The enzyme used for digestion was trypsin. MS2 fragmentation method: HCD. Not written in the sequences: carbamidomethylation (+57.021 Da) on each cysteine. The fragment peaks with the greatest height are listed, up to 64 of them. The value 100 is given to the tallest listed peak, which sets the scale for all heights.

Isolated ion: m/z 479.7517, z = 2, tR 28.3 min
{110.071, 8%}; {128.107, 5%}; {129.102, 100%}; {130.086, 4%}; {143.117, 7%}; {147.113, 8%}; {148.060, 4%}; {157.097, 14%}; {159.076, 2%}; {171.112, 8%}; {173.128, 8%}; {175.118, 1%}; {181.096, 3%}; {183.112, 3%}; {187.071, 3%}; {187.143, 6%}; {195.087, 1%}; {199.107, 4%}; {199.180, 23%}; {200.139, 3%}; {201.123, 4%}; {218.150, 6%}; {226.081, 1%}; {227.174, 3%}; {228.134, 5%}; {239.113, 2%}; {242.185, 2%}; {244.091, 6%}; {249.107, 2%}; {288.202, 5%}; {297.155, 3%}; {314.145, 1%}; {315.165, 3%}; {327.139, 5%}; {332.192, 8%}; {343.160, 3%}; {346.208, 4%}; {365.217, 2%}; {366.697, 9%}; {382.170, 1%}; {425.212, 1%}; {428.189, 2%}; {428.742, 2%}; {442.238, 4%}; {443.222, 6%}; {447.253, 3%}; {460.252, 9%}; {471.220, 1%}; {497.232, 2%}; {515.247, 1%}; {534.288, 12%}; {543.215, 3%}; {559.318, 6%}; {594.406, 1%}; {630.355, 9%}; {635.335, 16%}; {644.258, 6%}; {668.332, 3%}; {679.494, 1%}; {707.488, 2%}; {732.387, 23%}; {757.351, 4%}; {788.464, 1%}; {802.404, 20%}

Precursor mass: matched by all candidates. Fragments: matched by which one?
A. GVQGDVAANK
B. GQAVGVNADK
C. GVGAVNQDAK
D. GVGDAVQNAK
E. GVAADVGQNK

Candidate D.

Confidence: very high
Marked peaks:
* 147.113 = y1+
* 218.150 = y2+
* 332.192 = y3+
* 460.252 = y4+
* 559.318 = y5+
* 630.355 = y6+
* 802.404 = y8+
* 157.097 = b2+
* 130.086 = y1-NH3+
* 200.139 = y2-H2O+
* 201.123 = y2-NH3+
* 315.165 = y3-NH3+
* 443.222 = y4-NH3+
* 442.238 = y9-H2O++
* 382.170 = b5-H2O+
* 129.102 = a2+
* 143.117 = internal AV-CO
* 159.076 = internal DA-CO
* 171.112 = internal AV
* 187.071 = internal DA
* 228.134 = internal VQ
* 244.091 = internal GDA
* 314.145 = internal QNA
* 343.160 = internal VGDA